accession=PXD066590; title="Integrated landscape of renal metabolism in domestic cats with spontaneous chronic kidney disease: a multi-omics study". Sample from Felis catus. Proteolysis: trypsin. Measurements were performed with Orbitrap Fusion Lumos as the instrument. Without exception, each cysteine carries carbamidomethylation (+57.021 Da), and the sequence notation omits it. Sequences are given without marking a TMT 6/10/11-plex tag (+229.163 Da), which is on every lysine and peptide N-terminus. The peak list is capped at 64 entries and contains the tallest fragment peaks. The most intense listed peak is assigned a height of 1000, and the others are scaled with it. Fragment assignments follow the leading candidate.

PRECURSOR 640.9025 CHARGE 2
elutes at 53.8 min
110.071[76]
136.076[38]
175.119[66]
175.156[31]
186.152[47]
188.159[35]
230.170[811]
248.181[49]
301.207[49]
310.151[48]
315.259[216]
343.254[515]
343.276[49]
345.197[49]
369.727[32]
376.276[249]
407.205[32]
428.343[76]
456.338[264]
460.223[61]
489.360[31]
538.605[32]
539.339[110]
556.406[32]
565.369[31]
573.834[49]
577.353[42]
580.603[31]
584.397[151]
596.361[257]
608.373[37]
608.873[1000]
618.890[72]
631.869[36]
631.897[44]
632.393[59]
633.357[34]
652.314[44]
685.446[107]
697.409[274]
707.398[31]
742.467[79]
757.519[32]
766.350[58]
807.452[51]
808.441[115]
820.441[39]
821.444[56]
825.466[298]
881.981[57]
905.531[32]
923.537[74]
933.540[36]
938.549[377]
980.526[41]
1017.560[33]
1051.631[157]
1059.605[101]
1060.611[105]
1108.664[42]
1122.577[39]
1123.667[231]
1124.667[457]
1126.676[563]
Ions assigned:
- y1, 376.276
- y2, 539.339
- y3, 596.361
- y4, 697.409
- y5, 825.466
- y6, 938.549
- b1, 343.254
- b2, 456.338
- b3, 584.397
- b4, 685.446
- b5, 742.467
- b6, 905.531
- y5-H2O, 807.452
- y5-NH3, 808.441
- a1, 315.259
- a2, 428.343
- a3, 556.406
- parent-H2O++, 631.897
- parent-NH3++, 632.393
- Imm-Y, 136.076
- whole tag, 230.170
Candidate: LIQTGYK
Reliability: 0.99
Modifications: only the fixed ones
Calculated mass: 1279.7906 Da
Precursor error: -0.1 ppm
Backbone bonds with an ion: 6 of 6
Source protein: Prothrombin (F2, A0ABI7XSQ2)
Location: 492-498
Species: Felis catus
Observed mass: 1279.790 Da
Order taken from the database: none